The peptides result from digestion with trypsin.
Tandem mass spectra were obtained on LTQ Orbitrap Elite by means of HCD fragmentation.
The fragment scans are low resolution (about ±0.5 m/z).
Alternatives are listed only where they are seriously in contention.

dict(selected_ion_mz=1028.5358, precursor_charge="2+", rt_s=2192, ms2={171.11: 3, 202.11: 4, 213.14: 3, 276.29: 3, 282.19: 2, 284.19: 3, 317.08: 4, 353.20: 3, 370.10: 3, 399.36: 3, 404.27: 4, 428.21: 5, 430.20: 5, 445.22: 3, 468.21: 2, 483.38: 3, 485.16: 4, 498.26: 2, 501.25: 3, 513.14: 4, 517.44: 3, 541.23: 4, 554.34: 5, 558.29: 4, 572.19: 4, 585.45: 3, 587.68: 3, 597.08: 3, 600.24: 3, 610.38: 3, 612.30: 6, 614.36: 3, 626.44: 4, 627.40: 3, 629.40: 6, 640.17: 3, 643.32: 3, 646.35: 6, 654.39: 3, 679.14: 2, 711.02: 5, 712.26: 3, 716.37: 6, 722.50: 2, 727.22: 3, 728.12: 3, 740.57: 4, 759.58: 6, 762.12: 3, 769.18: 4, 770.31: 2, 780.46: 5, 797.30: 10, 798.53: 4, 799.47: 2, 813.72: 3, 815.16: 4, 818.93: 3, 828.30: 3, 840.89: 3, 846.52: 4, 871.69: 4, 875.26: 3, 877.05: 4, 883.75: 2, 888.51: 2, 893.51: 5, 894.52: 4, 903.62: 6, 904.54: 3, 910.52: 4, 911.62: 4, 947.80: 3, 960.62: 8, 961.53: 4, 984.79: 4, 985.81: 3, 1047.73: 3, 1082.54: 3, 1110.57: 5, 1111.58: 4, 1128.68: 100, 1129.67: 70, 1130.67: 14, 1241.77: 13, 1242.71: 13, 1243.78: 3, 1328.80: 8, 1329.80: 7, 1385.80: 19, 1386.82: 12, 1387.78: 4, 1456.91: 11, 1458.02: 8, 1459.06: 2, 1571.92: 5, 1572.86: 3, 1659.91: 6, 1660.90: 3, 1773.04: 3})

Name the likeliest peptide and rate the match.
{"VALNSDAGSLPAGGSIEIQTR": "firm"}

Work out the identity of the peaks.
b2	171.11
y2	276.29
b3	284.19
y3	404.27
y4	517.44
y5-17	629.40
y5	646.35
b7-17	654.39
y6	759.58
b9-18	797.30
y7	846.52
y8	903.62
y8 M+1	904.54
b10-18	910.52
y9	960.62
y9 M+1	961.53
y11	1128.68
y11 M+1	1129.67
y12	1241.77
y13	1328.80
y13 M+1	1329.80
y14	1385.80
y14 M+1	1386.82
y15	1456.91
y15 M+1	1458.02
y16	1571.92
y16 M+1	1572.86
y18	1773.04

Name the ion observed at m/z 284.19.
The signal at m/z 284.19 corresponds to b3, namely the first 3 residues (VAL), charge 1+.